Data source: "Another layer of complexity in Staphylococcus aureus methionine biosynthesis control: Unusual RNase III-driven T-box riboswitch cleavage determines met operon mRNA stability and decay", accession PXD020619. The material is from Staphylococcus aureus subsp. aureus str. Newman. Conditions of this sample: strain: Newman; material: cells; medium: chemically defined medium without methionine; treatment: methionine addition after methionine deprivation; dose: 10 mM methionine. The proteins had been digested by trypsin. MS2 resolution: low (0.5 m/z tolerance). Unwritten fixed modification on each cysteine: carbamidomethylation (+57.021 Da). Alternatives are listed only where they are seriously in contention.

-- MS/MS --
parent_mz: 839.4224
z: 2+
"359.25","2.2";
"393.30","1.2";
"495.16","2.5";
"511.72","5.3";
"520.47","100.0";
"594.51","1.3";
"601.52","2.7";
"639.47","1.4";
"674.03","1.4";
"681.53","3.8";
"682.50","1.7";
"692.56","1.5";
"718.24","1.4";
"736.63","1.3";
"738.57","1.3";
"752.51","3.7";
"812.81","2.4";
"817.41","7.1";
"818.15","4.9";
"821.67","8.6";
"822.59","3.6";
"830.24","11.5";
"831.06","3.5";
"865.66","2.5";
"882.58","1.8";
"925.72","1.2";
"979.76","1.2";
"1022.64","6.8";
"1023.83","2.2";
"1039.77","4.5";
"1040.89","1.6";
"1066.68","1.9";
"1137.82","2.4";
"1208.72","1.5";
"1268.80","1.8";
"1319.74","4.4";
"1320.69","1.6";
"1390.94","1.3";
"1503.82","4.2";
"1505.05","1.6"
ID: TYQMDPANRLEALR
Estimated confidence: near certain
Close rivals: n/a
Molecular formula: C71H116N22O23S
Precursor neutral mass: 1676.830 Da
Residues whose order the peaks leave open: T1-Q3, M4-D5, P6-R9, L10-E11, A12-L13
Interpreted peaks: 359.25 = y3, 393.30 = b3, 520.47 = y9++, 601.52 = y5, 752.51 = b13++, 830.24 = precursor-H2O++, 1022.64 = y9-NH3, 1023.83 = y9-NH3 M+1, 1039.77 = y9, 1040.89 = y9 M+1, 1137.82 = y10-NH3, 1319.74 = b11, 1320.69 = b11 M+1, 1503.82 = b13